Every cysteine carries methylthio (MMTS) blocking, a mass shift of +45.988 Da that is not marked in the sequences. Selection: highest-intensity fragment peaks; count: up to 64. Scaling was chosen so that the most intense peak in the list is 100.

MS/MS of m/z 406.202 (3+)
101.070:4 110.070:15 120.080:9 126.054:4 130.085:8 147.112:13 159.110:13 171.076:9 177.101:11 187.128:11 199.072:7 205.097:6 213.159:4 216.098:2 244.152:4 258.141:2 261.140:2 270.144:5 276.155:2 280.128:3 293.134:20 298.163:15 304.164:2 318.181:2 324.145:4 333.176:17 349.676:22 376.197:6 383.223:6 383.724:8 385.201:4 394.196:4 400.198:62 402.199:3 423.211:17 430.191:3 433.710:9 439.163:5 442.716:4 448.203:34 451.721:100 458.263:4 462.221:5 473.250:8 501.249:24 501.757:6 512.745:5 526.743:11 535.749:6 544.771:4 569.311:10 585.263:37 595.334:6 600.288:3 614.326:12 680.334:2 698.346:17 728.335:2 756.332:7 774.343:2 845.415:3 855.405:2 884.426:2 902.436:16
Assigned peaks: 147.112: y1 +K, 276.155: y2 +E, 333.176: y3 +G, 448.203: y4 +N[+0.9840], 585.263: y5 +H, 293.134: y5++, 698.346: y6 +L, 349.676: y6++, 845.415: y7 +F, 423.211: y7++, 902.436: y8 +G, 451.721: y8++, 544.771: y10++ +SV, 216.098: b2 +QS, 385.201: b7++, 884.426: b8 +N[+0.9840], 442.716: b8++, 535.749: b10++ +GE, 130.085: y1-NH3, 258.141: y2-H2O, 430.191: y4-H2O, 680.334: y6-H2O, 199.072: b2-NH3, 614.326: b6-H2O, 376.197: b7-H2O++, 433.710: b8-H2O++, 462.221: b9-H2O++, 526.743: b10-H2O++, 101.070: a1, 400.198: parent-H2O+++, 177.101: int GF-CO, 205.097: int GF, 304.164: int VGF, 318.181: int GFL, 110.070: immonium H, 120.080: immonium F
Match: QSVGFLHN[+0.9840]GEK
P(correct): 0.99
Modifications: deamidation on N8
Chemical formula: C53H81N15O18
Calculated monoisotopic mass: 1215.5884 Da
Matched intensity: 74%
Bonds covered: 10 of 10

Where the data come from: Digestion enzyme: trypsin. The data come from LTQ Orbitrap Elite.